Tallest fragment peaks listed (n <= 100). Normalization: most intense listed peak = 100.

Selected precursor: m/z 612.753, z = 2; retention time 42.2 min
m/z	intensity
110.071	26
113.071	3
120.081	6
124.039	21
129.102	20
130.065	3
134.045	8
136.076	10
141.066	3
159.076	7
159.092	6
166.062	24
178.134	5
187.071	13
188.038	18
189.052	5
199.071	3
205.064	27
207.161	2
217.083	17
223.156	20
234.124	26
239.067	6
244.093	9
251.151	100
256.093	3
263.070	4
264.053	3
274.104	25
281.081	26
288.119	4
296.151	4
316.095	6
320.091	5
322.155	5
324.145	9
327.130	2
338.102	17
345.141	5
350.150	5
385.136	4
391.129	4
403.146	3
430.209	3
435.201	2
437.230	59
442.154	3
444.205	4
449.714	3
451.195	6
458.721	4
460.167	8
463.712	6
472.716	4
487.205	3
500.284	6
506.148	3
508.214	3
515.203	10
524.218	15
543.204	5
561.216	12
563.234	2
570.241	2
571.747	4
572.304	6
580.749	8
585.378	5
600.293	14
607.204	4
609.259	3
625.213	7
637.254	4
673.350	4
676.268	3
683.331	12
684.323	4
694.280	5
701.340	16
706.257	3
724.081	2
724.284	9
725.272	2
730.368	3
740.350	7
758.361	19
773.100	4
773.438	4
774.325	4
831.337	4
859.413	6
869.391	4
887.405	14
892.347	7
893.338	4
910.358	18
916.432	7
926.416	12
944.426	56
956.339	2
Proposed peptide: LHWYTGEGM[Oxidation]D
ID confidence: secure, 99%
Chemical formula: C54H73N13O18S; Monoisotopic mass: 1223.4917 Da; Matched intensity: 70%; Bond coverage: 8 of 9; Neutral mass: 1223.491 Da; Order not fixed by the main ion series: L1-H2
Annotation: Imm-H = 110.07, y1 = 134.05, Imm-Y = 136.08, int TG-H2O = 141.07, int TG = 159.08, Imm-W = 159.09, int GE = 187.07, int GM[Oxidation] = 205.06, y2-CH4SO = 217.08, a2 = 223.16, int GEG = 244.09, b2 = 251.15, y2-H2O = 263.07, y3-CH4SO = 274.10, y2 = 281.08, int TGE = 288.12, int HW-CO = 296.15, y3-H2O = 320.09, int WY-CO = 322.16, int HW = 324.15, y3 = 338.10, int TGEG = 345.14, int WY = 350.15, int GEGM[Oxidation] = 391.13, y4-CH4SO = 403.15, b7-H2O++ = 435.20, b3 = 437.23, b7++ = 444.21, int WYT = 451.20, y5-CH4SO = 460.17, b8-H2O++ = 463.71, b8++ = 472.72, y6-CH4SO = 561.22, b4 = 600.29, y6-H2O = 607.20, y6 = 625.21, a5 = 673.35, b5-H2O = 683.33, b5 = 701.34, y7-CH4SO = 724.28, a6 = 730.37, b6-H2O = 740.35, b6 = 758.36, a7 = 859.41, b7-H2O = 869.39, b7 = 887.41, y8-CH4SO = 910.36, a8 = 916.43, b8-H2O = 926.42, b8 = 944.43, y8-H2O = 956.34

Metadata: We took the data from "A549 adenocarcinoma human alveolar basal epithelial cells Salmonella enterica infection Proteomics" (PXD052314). Organisms in this study: Escherichia coli and Homo sapiens. Conditions of this sample: strain: A549; material: cells. Measurement was carried out with no protease digestion. Recorded with HCD fragmentation (instrument: Orbitrap Exploris 480).